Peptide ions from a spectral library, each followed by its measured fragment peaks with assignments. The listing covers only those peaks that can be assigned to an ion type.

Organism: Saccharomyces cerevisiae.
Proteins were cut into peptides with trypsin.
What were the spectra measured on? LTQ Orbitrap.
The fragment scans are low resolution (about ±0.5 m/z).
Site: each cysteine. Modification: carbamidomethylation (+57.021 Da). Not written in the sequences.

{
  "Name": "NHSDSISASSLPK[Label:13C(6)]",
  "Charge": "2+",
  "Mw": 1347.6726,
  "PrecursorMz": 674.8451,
  "x": [235.07,252.10,321.11,339.14,437.22,454.21,524.16,537.23,608.64,618.01,636.21,637.46,654.25,666.21,695.48,808.53,895.58,899.36,968.41,1010.53,1011.68,1079.57,1097.69,1098.63],
  "rel": [7.8,13.4,4.3,2.1,2.5,3.0,2.8,3.6,8.4,10.4,6.0,2.8,4.5,100.0,11.0,3.9,7.4,1.9,1.7,21.0,3.0,2.0,35.5,5.1],
  "ann": ["b2-NH3","b2","b3-H2O","b3","b4-NH3","b4","b5-NH3","y5","y6","y12(2+)","b6-H2O","b6-NH3","b6","p-H2O(2+)","y7","y8","y9","b9","b10-H2O","y10","y10 iso1","y11-H2O","y11","y11 iso1"]
}
Reliability: 0.99